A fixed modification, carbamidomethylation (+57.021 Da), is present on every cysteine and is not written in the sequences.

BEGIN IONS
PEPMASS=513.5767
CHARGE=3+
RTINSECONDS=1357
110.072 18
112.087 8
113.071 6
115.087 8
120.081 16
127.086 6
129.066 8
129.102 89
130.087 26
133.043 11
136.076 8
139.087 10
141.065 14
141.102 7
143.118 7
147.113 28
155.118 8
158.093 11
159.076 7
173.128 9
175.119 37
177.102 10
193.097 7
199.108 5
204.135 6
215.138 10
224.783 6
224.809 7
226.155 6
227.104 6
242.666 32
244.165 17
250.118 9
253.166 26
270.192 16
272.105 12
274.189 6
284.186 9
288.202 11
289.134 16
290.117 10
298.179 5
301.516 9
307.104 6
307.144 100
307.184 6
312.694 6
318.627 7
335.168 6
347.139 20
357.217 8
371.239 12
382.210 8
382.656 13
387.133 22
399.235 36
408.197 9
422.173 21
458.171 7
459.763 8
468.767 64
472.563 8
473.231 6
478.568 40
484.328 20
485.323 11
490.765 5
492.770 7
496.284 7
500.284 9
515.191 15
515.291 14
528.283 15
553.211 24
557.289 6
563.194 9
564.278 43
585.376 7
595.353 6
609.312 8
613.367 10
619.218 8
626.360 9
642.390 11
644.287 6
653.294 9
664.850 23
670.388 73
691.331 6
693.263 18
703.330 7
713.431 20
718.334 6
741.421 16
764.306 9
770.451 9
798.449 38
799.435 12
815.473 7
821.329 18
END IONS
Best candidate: not identified
Precursor neutral mass: 1537.708 Da

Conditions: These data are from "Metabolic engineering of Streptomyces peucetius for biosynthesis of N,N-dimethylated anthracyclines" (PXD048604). Sample from Streptomyces peucetius subsp. caesius. The protein sample was treated with trypsin for digestion. Mass spectrometer: Q Exactive HF. Fragmentation method: HCD.